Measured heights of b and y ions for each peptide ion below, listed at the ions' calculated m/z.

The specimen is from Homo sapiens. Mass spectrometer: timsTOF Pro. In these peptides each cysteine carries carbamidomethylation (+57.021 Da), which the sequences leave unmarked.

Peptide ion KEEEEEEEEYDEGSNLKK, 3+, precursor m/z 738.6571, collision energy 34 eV
258.145,8 [b2]  275.208,30 [y2]  323.698,29 [y6²⁺]  387.187,16 [b3]  387.661,17 [b6²⁺]
388.219,36 [y7²⁺]  388.292,26 [y3]  445.733,35 [y8²⁺]  452.183,17 [b7²⁺]  502.335,8 [y4]
516.230,22 [b4]  516.704,26 [b8²⁺]  527.264,79 [y9²⁺]  581.225,25 [b9²⁺]  589.367,17 [y5]
591.786,22 [y10²⁺]  645.273,52 [b5]  646.388,69 [y6]  656.307,46 [y11²⁺]  720.270,39 [b11²⁺]
720.828,9 [y12²⁺]  774.315,55 [b6]  775.431,69 [y7]  785.349,24 [y13²⁺]  849.871,17 [y14²⁺]
890.458,100 [y8]  903.358,43 [b7]  914.392,21 [y15²⁺]  970.382,20 [b16²⁺]  978.913,12 [y16²⁺]
1032.400,45 [b8]  1034.429,16 [b17²⁺]  1043.435,29 [y17²⁺]  1053.521,35 [y9]  1161.443,34 [b9]
1182.564,17 [y10]  1311.606,7 [y11]  1324.506,4 [b10]  1440.649,4 [y12]

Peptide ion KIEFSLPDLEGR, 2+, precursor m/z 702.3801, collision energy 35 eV
232.140,32 [y2]  242.186,6 [b2]  361.183,44 [y3]  371.229,35 [b3]  474.267,47 [y4]
518.297,18 [b4]  589.294,25 [y5]  605.329,26 [b5]  686.347,100 [y6]  718.413,22 [b6]
799.431,51 [y7]  886.463,32 [y8]  930.493,23 [b8]  1033.531,33 [y9]  1043.577,13 [b9]
1162.574,52 [y10]  1275.658,15 [y11]

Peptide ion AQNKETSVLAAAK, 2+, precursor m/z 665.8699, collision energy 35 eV
289.187,66 [y3]  442.241,51 [b4]  473.308,63 [y5]  571.283,49 [b5]  659.409,100 [y7]
759.363,37 [b7]  760.456,59 [y8]  858.432,63 [b8]  889.499,22 [y9]  1017.594,44 [y10]
1042.553,81 [b10]  1131.637,71 [y11]

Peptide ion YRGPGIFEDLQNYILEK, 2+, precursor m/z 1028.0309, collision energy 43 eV
276.155,65 [y2]  389.239,44 [y3]  531.267,20 [b5]  644.352,50 [b6]  779.430,78 [y6]
791.420,93 [b7]  907.488,100 [y7]  920.462,41 [b8]  1035.489,20 [b9]

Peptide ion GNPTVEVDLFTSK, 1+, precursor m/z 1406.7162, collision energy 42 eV
234.145,100 [y2]  335.193,40 [y3]  370.172,26 [b4]  482.261,60 [y4]  595.345,50 [y5]
598.283,75 [b6]  697.352,30 [b7]  710.372,15 [y6]  809.440,30 [y7]  812.378,31 [b8]
925.463,58 [b9]  938.483,71 [y8]  1037.551,12 [y9]  1072.531,55 [b10]  1173.579,75 [b11]

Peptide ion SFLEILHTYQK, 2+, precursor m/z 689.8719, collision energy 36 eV
235.108,52 [b2]  348.192,100 [b3]  438.235,95 [y3]  477.234,77 [b4]  539.282,47 [y4]
676.341,59 [y5]  703.403,56 [b6]  789.425,48 [y6]  902.509,72 [y7]  941.509,30 [b8]
1031.552,28 [y8]  1144.636,25 [y9]

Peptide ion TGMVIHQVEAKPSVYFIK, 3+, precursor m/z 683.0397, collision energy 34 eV
260.197,28 [y2]  290.117,44 [b3]  384.197,53 [b7²⁺]  389.185,88 [b4]  407.265,44 [y3]
427.245,87 [y7²⁺]  491.292,62 [y8²⁺]  502.269,48 [b5]  526.811,51 [y9²⁺]  533.771,12 [b10²⁺]
570.329,45 [y4]  591.332,12 [y10²⁺]  639.328,58 [b6]  689.861,65 [b13²⁺]  739.395,13 [b14²⁺]
756.429,66 [y6]  767.387,54 [b7]  773.425,81 [y13²⁺]  820.927,31 [b15²⁺]  829.967,100 [y14²⁺]
853.482,51 [y7]  866.455,93 [b8]  879.501,44 [y15²⁺]  894.461,64 [b16²⁺]  945.021,71 [y16²⁺]
973.532,68 [y17²⁺]  995.498,48 [b9]  1052.614,33 [y9]  1066.535,58 [b10]  1408.783,46 [y12]

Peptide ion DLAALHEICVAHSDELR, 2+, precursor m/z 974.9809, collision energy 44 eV
288.203,97 [y2]  300.155,62 [b3]  371.193,59 [b4]  417.246,55 [y3]  484.277,100 [b5]
619.305,74 [y5]  621.336,68 [b6]  750.378,42 [b7]  756.363,47 [y6]  827.401,78 [y7]
863.462,50 [b8]  926.469,13 [y8]  1086.500,14 [y9]  1193.598,13 [b11]  1199.584,45 [y10]

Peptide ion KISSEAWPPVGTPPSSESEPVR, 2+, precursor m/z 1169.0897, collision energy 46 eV
371.240,42 [y3]  416.250,51 [b4]  545.293,30 [b5]  616.330,45 [b6]  802.409,95 [b7]
803.389,34 [y7]  899.462,54 [b8]  1084.527,100 [y10]  1095.583,30 [b10]  1535.770,41 [y15]

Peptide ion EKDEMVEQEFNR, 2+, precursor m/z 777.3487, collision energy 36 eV
258.145,36 [b2]  289.162,70 [y2]  373.172,35 [b3]  436.230,12 [y3]  502.214,43 [b4]
565.273,100 [y4]  633.255,24 [b5]  693.331,50 [y5]  732.323,37 [b6]  822.374,12 [y6]
861.366,65 [b7]  921.442,44 [y7]  1052.483,63 [y8]  1181.526,12 [y9]  1296.552,42 [y10]
1424.647,31 [y11]

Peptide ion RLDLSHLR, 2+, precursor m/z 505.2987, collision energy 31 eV
288.203,57 [y2]  385.219,100 [b3]  585.336,39 [b5]  625.378,81 [y5]  722.394,31 [b6]
740.405,20 [y6]  835.478,13 [b7]  853.489,31 [y7]

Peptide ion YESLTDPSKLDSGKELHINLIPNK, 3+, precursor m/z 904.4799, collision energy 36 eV
293.113,35 [b2]  358.208,100 [y3]  380.145,42 [b3]  584.377,34 [y5]  594.277,24 [b5]
625.301,45 [b11²⁺]  698.420,33 [y6]  709.304,57 [b6]  731.922,92 [y13²⁺]  806.357,11 [b7]
811.504,43 [y7]  845.978,44 [y15²⁺]  948.562,23 [y8]  1002.068,45 [y18²⁺]  1007.510,34 [b18²⁺]
1059.581,40 [y19²⁺]  1110.105,38 [y20²⁺]  1121.073,61 [b20²⁺]  1134.568,25 [b10]  1177.616,53 [b21²⁺]
1210.163,47 [y22²⁺]  1249.595,13 [b11]  1283.163,28 [b23²⁺]  1336.627,24 [b12]

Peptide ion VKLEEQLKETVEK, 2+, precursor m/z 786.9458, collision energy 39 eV
228.171,56 [b2]  276.155,65 [y2]  341.255,100 [b3]  375.224,97 [y3]  470.297,64 [b4]
476.271,75 [y4]  599.340,67 [b5]  605.314,69 [y5]  727.398,45 [b6]  733.409,79 [y6]
840.483,29 [b7]  846.493,63 [y7]  968.578,29 [b8]  974.552,13 [y8]  1097.620,85 [b9]
1103.594,75 [y9]  1232.637,41 [y10]  1345.721,28 [y11]